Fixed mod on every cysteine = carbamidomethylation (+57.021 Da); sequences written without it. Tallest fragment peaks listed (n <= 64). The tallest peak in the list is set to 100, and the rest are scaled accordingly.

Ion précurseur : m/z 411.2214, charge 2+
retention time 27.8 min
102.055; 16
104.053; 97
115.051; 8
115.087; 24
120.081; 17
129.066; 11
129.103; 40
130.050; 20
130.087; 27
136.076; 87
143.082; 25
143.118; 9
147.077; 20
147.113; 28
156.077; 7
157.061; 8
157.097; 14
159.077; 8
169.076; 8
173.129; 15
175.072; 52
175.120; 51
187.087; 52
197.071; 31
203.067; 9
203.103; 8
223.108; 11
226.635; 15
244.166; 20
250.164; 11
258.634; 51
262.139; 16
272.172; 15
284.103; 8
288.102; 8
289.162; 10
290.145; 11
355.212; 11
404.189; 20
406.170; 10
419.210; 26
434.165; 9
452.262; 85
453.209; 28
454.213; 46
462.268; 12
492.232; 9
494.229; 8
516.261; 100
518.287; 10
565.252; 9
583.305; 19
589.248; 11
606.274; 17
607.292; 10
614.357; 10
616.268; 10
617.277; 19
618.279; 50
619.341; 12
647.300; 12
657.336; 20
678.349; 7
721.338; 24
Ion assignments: none made
Proposed peptide: no reliable match

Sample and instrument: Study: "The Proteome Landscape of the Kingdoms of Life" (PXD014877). Digestion enzyme: trypsin. Instrument used: Q Exactive. Fragmentation used: HCD.